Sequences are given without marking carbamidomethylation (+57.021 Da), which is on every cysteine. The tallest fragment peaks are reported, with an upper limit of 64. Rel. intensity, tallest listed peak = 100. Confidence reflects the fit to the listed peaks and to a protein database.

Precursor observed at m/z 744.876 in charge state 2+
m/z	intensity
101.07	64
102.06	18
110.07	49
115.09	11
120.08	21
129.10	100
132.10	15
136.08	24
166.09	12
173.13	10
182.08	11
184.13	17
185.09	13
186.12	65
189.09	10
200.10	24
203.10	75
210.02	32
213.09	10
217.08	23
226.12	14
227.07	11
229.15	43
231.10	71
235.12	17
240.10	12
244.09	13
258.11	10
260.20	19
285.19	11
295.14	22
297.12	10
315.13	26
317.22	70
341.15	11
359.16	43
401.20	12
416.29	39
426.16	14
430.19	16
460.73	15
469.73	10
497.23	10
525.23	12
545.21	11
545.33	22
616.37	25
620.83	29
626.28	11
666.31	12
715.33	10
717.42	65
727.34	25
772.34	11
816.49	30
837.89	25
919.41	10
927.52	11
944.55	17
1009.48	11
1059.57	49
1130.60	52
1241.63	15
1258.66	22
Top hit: TEQADQVTAEVGKL - 99%
Molecular formula: C62H105N17O25
Calculated monoisotopic mass: 1487.7468 Da
Bond coverage: 12 of 13
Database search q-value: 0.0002
Protein: Dihydropteridine reductase (QDPR, P09417)
Location: 61-74
Organism: Homo sapiens
Residues the ladder does not order: T1-E2
What each peak is:
immonium Q	101.07
immonium E	102.06
y1	132.10
int. GK	186.12
int. QA	200.10
a2	203.10
b2-H2O	213.09
b2	231.10
int. EQ-H2O	240.10
int. DQ	244.09
int. EQ	258.11
y2	260.20
int. VGK	285.19
int. QAD	315.13
y3	317.22
b3-H2O	341.15
b3	359.16
int. VTAE	401.20
y4	416.29
b4	430.19
b5	545.21
y5	545.33
y6	616.37
y12-H2O++	620.83
y7	717.42
y8	816.49
y9-NH3	927.52
y9	944.55
y10	1059.57
y11	1130.60
y12-NH3	1241.63
y12	1258.66

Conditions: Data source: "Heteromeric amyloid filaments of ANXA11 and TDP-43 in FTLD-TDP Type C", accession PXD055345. This sample is of Homo sapiens origin. The digestion used chymotrypsin. Note that the data were acquired on Q Exactive Plus with HCD fragmentation.